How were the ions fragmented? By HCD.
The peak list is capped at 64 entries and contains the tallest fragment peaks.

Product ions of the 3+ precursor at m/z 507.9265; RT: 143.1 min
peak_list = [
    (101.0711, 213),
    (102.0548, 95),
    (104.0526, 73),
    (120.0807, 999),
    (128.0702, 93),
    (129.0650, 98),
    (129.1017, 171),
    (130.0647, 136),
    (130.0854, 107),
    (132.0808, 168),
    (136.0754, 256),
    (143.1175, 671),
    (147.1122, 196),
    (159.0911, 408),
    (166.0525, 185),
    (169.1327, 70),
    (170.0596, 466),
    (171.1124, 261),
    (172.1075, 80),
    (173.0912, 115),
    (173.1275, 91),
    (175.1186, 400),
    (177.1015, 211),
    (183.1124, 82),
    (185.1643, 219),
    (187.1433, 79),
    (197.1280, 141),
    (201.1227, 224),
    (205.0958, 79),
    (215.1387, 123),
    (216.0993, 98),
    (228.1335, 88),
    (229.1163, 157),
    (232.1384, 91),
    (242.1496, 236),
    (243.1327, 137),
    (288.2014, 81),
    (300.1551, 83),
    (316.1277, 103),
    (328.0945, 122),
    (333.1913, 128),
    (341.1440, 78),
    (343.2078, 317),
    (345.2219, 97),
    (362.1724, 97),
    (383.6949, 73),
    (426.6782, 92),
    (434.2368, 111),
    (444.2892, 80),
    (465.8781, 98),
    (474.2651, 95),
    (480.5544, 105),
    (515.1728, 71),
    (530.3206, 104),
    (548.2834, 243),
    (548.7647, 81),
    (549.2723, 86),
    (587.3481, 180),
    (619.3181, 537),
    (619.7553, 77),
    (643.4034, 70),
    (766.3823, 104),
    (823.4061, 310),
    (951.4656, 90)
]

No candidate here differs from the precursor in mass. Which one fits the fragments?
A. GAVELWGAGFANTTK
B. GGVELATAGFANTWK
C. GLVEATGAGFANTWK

Pick C, GLVEATGAGFANTWK. b and y ions that find a matching peak: 3 for A, 8 for B and 10 for C.

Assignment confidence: 99%
Peak labels:
- y1, 147.1122
- y2, 333.1913
- y3, 434.2368
- y4, 548.2834
- y5, 619.3181
- y6, 766.3823
- y6 2+, 383.6949
- y7, 823.4061
- y9, 951.4656
- b2, 171.1124
- y1-H2O, 129.1017
- y1-NH3, 130.0854
- a2, 143.1175
- int VEA, 300.1551
- immonium E, 102.0548
- immonium F, 120.0807
- immonium W, 159.0911